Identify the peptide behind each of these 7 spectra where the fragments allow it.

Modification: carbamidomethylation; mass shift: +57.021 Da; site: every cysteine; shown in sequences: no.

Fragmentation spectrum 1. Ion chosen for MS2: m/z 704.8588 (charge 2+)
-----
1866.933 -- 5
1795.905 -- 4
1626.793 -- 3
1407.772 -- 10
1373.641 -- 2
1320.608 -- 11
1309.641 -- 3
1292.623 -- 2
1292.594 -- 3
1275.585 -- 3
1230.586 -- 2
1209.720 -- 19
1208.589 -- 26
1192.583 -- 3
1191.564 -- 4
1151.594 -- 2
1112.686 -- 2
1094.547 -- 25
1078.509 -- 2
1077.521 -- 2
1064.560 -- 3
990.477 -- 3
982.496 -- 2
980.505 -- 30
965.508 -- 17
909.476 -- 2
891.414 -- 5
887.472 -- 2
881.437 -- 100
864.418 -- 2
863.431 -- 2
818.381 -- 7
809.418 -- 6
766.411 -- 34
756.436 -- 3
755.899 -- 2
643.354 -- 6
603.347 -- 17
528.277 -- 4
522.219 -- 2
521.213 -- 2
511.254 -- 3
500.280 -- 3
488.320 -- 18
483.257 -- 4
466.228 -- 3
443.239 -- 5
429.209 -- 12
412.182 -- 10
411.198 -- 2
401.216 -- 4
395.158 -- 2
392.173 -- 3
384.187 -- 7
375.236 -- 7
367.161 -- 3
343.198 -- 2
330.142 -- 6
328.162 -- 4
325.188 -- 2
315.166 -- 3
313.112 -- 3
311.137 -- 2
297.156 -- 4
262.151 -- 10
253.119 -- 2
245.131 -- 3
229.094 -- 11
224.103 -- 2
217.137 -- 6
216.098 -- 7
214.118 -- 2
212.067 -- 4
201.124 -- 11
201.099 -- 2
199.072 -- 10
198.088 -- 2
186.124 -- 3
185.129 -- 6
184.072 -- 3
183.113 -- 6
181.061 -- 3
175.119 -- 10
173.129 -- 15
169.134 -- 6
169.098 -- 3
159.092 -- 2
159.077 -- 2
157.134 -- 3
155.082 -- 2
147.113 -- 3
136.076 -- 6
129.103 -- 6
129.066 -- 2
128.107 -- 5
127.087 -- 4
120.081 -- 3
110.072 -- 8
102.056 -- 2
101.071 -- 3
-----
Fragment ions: 175.119 y1 +R, 262.151 y2 +S, 375.236 y3 +L, 488.320 y4 +L, 603.347 y5 +D, 766.411 y6 +Y, 881.437 y7 +D, 980.505 y8 +V, 1094.547 y9 +N, 1208.589 y10 +N, 1309.641 y11 +T, 201.124 b2 +VT, 315.166 b3 +N, 429.209 b4 +N, 528.277 b5 +V, 863.431 y7-H2O, 864.418 y7-NH3, 1077.521 y9-NH3, 1191.564 y10-NH3, 1292.623 y11-NH3, 183.113 b2-H2O, 297.156 b3-H2O, 411.198 b4-H2O, 412.182 b4-NH3, 511.254 b5-NH3, 173.129 a2, 401.216 a4, 500.280 a5, 186.124 NV-CO internal, 198.088 TN-H2O internal, 201.099 NN-CO internal, 214.118 NV internal, 216.098 TN internal, 229.094 NN internal, 328.162 NNV internal, 330.142 TNN internal, 136.076 Y immonium
ID: VTNNVDYDLLSR (prob. 99%)
Explained intensity: 61% | Neutral mass: 1407.703 Da | Stretches of unproven order: none

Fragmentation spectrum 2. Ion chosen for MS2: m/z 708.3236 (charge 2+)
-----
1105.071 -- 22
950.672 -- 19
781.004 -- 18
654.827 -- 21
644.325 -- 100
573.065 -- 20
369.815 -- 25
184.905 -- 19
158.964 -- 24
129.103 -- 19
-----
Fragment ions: none made
ID: KGCYTGQEM[Oxidation]VAR (prob. 60%)
Neutral mass: 1414.633 Da

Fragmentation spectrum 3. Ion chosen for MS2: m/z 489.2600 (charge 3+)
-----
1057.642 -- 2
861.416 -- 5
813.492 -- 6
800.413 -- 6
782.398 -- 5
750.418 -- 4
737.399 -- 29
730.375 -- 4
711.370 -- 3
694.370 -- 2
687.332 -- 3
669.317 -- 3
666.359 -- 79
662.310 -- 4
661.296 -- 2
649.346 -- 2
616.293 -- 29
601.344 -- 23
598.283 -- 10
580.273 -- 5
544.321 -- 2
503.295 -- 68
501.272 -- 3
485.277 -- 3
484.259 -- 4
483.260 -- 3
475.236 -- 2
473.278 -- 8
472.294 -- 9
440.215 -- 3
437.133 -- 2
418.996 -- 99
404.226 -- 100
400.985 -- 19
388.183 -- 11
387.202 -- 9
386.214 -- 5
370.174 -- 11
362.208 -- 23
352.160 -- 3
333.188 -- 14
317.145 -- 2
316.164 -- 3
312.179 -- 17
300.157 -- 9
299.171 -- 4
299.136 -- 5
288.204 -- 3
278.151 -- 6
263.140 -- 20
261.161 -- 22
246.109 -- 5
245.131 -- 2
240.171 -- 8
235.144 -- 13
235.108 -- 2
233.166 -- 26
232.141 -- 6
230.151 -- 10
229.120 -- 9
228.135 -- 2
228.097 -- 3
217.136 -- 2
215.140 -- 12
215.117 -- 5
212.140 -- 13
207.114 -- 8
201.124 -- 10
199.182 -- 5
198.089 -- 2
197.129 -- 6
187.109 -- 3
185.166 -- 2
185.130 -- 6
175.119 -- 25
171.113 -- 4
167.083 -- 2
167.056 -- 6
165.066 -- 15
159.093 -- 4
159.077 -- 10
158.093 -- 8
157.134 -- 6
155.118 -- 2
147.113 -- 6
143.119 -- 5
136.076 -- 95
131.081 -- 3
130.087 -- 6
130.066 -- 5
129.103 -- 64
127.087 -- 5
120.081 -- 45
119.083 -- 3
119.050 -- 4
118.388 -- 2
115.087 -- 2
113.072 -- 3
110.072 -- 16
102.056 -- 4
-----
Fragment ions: 175.119 y1 +R, 232.141 y2 +G, 333.188 y3 +T, 404.226 y4 +A, 503.295 y5 +V, 666.359 y6 +Y, 737.399 y7 +A, 483.260 y9 2+ +DL, 159.077 b2 +TG, 246.109 b3 +S, 317.145 b4 +A, 388.183 b5 +A, 501.272 b6 +L, 616.293 b7 +D, 800.413 b9 +LA, 158.093 y1-NH3, 215.117 y2-NH3, 316.164 y3-NH3, 386.214 y4-H2O, 387.202 y4-NH3, 228.097 b3-H2O, 299.136 b4-H2O, 370.174 b5-H2O, 598.283 b7-H2O, 711.370 b8-H2O, 782.398 b9-H2O, 131.081 a2, 143.119 VA-CO internal, 157.134 AL-CO internal, 171.113 VA internal, 185.130 AL internal, 201.124 LD-CO internal, 207.114 AY-CO internal, 229.120 LD internal, 235.108 AY internal, 235.144 YV-CO internal, 263.140 YV internal, 300.157 ALD internal, 136.076 Y immonium
ID: TGSAALDLAYVATGR (prob. 99%)
Explained intensity: 53% | Neutral mass: 1464.758 Da | Stretches of unproven order: T1-G2

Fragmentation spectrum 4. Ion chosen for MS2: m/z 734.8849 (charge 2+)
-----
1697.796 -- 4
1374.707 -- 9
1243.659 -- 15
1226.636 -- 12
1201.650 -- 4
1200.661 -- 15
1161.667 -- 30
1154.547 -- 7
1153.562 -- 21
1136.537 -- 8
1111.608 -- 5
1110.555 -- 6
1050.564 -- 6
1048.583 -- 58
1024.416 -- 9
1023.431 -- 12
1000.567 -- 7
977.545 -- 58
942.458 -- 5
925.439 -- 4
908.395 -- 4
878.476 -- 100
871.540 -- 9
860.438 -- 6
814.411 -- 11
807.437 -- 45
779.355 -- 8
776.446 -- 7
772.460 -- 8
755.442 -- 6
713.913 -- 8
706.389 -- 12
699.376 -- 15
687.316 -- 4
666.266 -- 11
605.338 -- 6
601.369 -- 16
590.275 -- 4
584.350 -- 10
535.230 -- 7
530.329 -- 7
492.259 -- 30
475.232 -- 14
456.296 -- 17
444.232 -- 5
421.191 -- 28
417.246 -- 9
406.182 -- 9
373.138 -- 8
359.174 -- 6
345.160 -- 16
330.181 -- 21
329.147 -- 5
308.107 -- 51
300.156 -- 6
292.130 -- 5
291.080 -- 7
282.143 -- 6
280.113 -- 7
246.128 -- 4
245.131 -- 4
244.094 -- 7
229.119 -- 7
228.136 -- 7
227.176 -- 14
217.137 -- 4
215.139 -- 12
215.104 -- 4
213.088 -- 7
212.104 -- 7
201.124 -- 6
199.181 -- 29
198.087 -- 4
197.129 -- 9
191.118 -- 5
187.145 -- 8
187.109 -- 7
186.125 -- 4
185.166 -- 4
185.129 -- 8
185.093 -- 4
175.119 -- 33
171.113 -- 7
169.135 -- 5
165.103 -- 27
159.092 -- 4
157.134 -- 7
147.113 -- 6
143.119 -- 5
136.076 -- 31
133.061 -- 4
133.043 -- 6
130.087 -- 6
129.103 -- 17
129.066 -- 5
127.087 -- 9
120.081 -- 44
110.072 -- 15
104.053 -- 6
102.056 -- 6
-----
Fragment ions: 175.119 y1 +R, 492.259 y4 +PGY, 605.338 y5 +L, 706.389 y6 +T, 807.437 y7 +T, 878.476 y8 +A, 977.545 y9 +V, 1048.583 y10 +A, 1161.667 y11 +L, 308.107 b2 +FC, 421.191 b3 +L, 475.232 y4-NH3, 280.113 a2, 143.119 AV-CO internal, 157.134 LA-CO internal, 171.113 AV internal, 185.129 LA internal, 187.145 TL-CO internal, 197.129 TL-H2O internal, 215.139 TL internal, 345.160 CLA internal, 120.081 F immonium, 133.043 C(cam) immonium, 136.076 Y immonium
ID: FCLAVATTLPGYR (prob. 99%)
Explained intensity: 50% | Neutral mass: 1467.755 Da | Stretches of unproven order: F1-C2, P10-Y12

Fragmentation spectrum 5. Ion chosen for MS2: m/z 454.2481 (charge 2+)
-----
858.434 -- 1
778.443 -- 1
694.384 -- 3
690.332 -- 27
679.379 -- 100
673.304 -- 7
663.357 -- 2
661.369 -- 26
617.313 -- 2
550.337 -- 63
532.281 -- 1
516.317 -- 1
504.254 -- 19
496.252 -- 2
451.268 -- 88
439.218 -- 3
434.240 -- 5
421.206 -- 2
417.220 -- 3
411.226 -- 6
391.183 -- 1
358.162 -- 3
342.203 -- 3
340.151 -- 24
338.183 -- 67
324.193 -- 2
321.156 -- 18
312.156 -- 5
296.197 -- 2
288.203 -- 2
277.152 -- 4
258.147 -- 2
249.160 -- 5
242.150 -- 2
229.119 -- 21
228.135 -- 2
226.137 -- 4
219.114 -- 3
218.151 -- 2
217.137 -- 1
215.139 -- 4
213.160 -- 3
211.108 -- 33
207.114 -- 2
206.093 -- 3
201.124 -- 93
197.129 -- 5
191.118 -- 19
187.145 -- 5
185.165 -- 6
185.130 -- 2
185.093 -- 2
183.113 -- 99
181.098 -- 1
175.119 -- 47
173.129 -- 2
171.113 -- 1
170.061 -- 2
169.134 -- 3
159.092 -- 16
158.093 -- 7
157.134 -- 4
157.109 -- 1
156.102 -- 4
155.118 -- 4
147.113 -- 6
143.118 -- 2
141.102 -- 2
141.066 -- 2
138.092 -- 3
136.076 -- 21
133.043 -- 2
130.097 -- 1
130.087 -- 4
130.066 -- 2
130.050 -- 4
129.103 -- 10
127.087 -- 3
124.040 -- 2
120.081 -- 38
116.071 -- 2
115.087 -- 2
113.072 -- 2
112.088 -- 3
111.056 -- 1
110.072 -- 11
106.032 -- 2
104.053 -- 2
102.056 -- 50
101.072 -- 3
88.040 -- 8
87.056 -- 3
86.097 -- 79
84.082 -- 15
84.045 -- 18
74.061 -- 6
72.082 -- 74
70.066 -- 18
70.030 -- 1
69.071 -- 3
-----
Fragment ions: 175.119 y1 +R, 338.183 y2 +Y, 451.268 y3 +I, 550.337 y4 +V, 679.379 y5 +E, 778.443 y6 +V, 229.119 b2 +EV, 358.162 b3 +E, 157.109 y1-H2O, 158.093 y1-NH3, 321.156 y2-NH3, 434.240 y3-NH3, 661.369 y5-H2O, 211.108 b2-H2O, 340.151 b3-H2O, 439.218 b4-H2O, 102.056 a1, 201.124 a2, 185.165 VI-CO internal, 213.160 VI internal, 324.193 EVI-H2O internal, 342.203 EVI internal, 72.082 V immonium, 84.045 E-H2O immonium, 86.097 L/I immonium, 112.088 R-NH3 immonium, 136.076 Y immonium
ID: EVEVIYR (prob. 99%)
Explained intensity: 66% | Neutral mass: 906.482 Da | Stretches of unproven order: none

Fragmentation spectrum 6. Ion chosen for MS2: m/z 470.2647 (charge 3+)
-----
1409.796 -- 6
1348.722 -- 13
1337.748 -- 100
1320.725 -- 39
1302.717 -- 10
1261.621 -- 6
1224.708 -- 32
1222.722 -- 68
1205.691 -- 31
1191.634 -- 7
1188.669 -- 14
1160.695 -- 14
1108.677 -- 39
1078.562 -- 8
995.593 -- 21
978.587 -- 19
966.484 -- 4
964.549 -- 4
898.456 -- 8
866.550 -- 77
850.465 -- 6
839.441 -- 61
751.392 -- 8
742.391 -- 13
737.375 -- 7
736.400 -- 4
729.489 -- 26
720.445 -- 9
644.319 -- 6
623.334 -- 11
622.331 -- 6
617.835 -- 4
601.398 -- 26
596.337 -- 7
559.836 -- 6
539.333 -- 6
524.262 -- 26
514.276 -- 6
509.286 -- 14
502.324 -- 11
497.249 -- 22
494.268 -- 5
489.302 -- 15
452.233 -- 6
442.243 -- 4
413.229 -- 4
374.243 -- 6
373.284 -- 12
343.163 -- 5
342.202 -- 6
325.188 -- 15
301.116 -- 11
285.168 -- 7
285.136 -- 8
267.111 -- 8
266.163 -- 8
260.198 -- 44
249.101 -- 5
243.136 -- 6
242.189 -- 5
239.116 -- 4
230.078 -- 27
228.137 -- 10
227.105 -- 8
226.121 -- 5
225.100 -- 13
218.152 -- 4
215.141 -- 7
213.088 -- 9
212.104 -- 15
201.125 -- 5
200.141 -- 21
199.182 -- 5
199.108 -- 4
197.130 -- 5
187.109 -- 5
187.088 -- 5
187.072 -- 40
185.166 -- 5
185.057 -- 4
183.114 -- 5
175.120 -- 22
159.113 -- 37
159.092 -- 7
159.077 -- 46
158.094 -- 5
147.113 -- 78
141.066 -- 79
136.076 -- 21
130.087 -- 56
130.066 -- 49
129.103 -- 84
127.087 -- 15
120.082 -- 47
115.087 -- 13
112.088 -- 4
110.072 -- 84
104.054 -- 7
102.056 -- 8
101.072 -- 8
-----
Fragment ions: 147.113 y1 +K, 260.198 y2 +L, 373.284 y3 +L, 502.324 y4 +E, 601.398 y5 +V, 729.489 y6 +K, 866.550 y7 +H, 995.593 y8 +E, 1108.677 y9 +L, 1222.722 y10 +N, 1337.748 y11 +D, 187.072 b2 +AD, 301.116 b3 +N, 129.103 y1-H2O, 130.087 y1-NH3, 242.189 y2-H2O, 1205.691 y10-NH3, 1320.725 y11-NH3, 623.334 b11-NH3 2+, 159.077 a2, 200.141 NL-CO internal, 215.141 LE-CO internal, 228.137 NL internal, 230.078 DN internal, 239.116 EH-CO internal, 243.136 LE internal, 249.101 EH-H2O internal, 266.163 HK internal, 267.111 EH internal, 342.202 VEL internal, 343.163 DNL internal, 102.056 E immonium, 110.072 H immonium
ID: ADNLEHKVELLK (prob. 99%)
Explained intensity: 55% | Neutral mass: 1407.772 Da | Stretches of unproven order: none

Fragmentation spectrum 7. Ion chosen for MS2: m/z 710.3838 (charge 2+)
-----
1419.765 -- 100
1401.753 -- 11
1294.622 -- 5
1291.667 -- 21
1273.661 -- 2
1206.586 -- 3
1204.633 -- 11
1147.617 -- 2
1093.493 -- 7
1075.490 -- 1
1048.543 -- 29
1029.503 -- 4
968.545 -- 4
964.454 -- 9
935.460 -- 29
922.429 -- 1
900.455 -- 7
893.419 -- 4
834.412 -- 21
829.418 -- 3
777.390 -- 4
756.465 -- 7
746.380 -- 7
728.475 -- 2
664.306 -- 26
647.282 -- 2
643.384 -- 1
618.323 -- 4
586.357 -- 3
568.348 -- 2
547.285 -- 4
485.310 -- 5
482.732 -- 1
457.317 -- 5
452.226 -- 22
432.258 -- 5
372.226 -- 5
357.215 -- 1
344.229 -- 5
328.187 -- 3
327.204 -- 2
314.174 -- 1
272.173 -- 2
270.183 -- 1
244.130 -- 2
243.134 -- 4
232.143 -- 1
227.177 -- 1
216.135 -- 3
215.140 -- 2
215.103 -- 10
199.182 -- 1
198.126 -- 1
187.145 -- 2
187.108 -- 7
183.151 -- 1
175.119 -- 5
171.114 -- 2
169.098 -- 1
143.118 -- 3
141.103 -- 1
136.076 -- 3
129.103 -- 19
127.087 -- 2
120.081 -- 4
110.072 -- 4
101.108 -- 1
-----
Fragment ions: 175.119 y1 +R, 232.143 y2 +G, 452.226 y4 +GY, 664.306 y6 +PD, 777.390 y7 +L, 834.412 y8 +G, 935.460 y9 +T, 1048.543 y10 +L, 1147.617 y11 +V, 1204.633 y12 +G, 1291.667 y13 +S, 216.135 b2 +KS, 372.226 b4 +GV, 485.310 b5 +L, 586.357 b6 +T, 643.384 b7 +G, 756.465 b8 +L, 968.545 b10 +PD, 647.282 y6-NH3, 1273.661 y13-H2O, 198.126 b2-H2O, 568.348 b6-H2O, 101.108 a1, 344.229 a4, 457.317 a5, 1419.765 parent, 143.118 GL-CO internal, 171.114 GL internal, 187.145 LT-CO internal, 215.140 LT internal, 244.130 SGV internal, 270.183 GVL internal, 357.215 SGVL internal, 136.076 Y immonium
ID: KSGVLTGLPDGYGR (prob. 99%)
Explained intensity: 70% | Neutral mass: 1418.753 Da | Stretches of unproven order: P9-D10, G11-Y12

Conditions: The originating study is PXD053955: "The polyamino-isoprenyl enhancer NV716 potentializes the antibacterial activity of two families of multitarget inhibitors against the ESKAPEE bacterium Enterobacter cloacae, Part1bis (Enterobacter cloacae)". The sample was obtained from Enterobacter cloacae. Proteins were cut into peptides with trypsin. Mass spectrometer: Q Exactive Plus. Where isotope peaks gave a fragment's charge, it was converted to its singly charged m/z.